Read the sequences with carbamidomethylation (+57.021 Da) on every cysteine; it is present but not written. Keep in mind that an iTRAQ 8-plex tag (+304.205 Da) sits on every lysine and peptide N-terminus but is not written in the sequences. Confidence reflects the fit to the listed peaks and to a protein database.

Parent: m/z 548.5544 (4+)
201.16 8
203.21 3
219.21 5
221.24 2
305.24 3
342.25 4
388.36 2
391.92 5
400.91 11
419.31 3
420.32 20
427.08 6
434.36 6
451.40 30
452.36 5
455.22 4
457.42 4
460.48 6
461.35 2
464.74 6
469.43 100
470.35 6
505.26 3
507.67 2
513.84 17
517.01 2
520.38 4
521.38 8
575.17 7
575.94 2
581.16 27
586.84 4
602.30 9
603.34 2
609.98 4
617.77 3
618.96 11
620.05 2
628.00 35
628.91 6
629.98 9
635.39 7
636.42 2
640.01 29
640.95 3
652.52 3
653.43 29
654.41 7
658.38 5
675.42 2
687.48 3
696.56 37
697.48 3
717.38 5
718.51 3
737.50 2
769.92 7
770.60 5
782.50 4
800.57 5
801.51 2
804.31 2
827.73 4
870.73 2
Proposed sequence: EAKPDELM(ox)DSK
Posterior probability: 0.80
Could also be: EAKPEDLM(ox)DSK (0.15)
Another sequence also explains some of the peaks.
Fragment matches under the best match: 469.43 = b3++ | 696.56 = b7++ | 628.00 = y8++ | 451.40 = y1 | 640.01 = b6++ | 653.43 = y3 | 400.91 = y4++ | 618.96 = y8-H2O++ | 521.38 = y2-NH3 | 635.39 = y3-H2O | 654.41 = y3 13C | 800.57 = y4 | 452.36 = y1 13C | 520.38 = y2-H2O | 457.42 = y5++ | 782.50 = y4-H2O | 505.26 = b2 | 801.51 = y4 13C

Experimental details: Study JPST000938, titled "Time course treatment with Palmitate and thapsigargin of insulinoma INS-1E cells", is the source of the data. Source organism: Rattus rattus. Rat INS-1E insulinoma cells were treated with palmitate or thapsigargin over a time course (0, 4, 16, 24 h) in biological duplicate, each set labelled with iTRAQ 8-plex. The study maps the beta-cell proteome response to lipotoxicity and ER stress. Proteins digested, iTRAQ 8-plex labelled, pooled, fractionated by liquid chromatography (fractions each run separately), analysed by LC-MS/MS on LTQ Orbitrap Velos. Sample conditions: material: INS-1E insulinoma cells; strain: INS-1E. Digested with trypsin. Tandem mass spectra were obtained on LTQ Orbitrap Velos by means of CID fragmentation. Fragments were measured at unit resolution, so match them within 0.5 m/z.